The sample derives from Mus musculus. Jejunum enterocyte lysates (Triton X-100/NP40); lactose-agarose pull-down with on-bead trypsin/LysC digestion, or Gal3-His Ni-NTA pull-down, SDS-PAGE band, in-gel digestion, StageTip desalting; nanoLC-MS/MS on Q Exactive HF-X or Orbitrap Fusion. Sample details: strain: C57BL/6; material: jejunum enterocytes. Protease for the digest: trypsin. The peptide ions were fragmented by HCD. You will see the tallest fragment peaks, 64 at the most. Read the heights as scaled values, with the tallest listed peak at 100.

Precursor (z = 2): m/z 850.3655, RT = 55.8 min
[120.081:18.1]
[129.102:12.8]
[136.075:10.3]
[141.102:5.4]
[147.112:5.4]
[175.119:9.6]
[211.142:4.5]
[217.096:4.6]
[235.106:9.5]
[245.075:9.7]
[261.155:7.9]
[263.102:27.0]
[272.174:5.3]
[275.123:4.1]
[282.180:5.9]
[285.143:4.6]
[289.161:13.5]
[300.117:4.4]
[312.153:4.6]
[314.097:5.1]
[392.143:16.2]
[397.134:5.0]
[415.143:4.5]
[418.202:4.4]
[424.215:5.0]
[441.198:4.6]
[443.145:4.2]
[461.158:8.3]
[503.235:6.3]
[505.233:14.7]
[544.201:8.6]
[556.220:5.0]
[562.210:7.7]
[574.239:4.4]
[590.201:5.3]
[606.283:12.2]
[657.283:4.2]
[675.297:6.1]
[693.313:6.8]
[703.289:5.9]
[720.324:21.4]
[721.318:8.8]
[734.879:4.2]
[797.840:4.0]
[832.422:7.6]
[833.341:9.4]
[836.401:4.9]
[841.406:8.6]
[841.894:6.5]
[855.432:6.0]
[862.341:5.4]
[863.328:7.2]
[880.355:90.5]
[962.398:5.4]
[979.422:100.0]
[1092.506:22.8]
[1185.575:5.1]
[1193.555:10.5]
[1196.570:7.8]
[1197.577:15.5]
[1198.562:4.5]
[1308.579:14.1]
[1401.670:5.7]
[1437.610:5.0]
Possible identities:
  FDES[Formyl]TIVC[Carbamidomethyl]NTSEGGR (confidence 0.85)
Chemical formula: C68H106N20O29S; Calculated mass: 1698.7155 Da; Bonds covered: 12 of 14; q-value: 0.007; Protein's organism: Mus musculus; Measured neutral mass: 1698.716 Da; Stretches of unproven order: F1-D2
Marked peaks:
[120.081:18.1] "imm(F)"
[129.102:12.8] "unassigned"
[136.075:10.3] "unassigned"
[141.102:5.4] "unassigned"
[147.112:5.4] "unassigned"
[175.119:9.6] "y(1)"
[211.142:4.5] "unassigned"
[217.096:4.6] "unassigned"
[235.106:9.5] "a(2)"
[245.075:9.7] "internal DE"
[261.155:7.9] "unassigned"
[263.102:27.0] "b(2)"
[272.174:5.3] "unassigned"
[275.123:4.1] "unassigned"
[282.180:5.9] "unassigned"
[285.143:4.6] "unassigned"
[289.161:13.5] "y(3)"
[300.117:4.4] "unassigned"
[312.153:4.6] "unassigned"
[314.097:5.1] "unassigned"
[392.143:16.2] "b(3)"
[397.134:5.0] "unassigned"
[415.143:4.5] "unassigned"
[418.202:4.4] "y(4)"
[424.215:5.0] "unassigned"
[441.198:4.6] "unassigned"
[443.145:4.2] "unassigned"
[461.158:8.3] "unassigned"
[503.235:6.3] "unassigned"
[505.233:14.7] "y(5)"
[544.201:8.6] "unassigned"
[556.220:5.0] "unassigned"
[562.210:7.7] "unassigned"
[574.239:4.4] "unassigned"
[590.201:5.3] "b(5)-H2O"
[606.283:12.2] "y(6)"
[657.283:4.2] "unassigned"
[675.297:6.1] "unassigned"
[693.313:6.8] "unassigned"
[703.289:5.9] "b(6)-H2O"
[720.324:21.4] "y(7)"
[721.318:8.8] "unassigned"
[734.879:4.2] "unassigned"
[797.840:4.0] "unassigned"
[832.422:7.6] "unassigned"
[833.341:9.4] "unassigned"
[836.401:4.9] "unassigned"
[841.406:8.6] "unassigned"
[841.894:6.5] "unassigned"
[855.432:6.0] "unassigned"
[862.341:5.4] "y(8)-H2O"
[863.328:7.2] "y(8)-NH3"
[880.355:90.5] "y(8)"
[962.398:5.4] "unassigned"
[979.422:100.0] "y(9)"
[1092.506:22.8] "y(10)"
[1185.575:5.1] "unassigned"
[1193.555:10.5] "y(11)"
[1196.570:7.8] "unassigned"
[1197.577:15.5] "unassigned"
[1198.562:4.5] "unassigned"
[1308.579:14.1] "y(12)"
[1401.670:5.7] "unassigned"
[1437.610:5.0] "y(13)"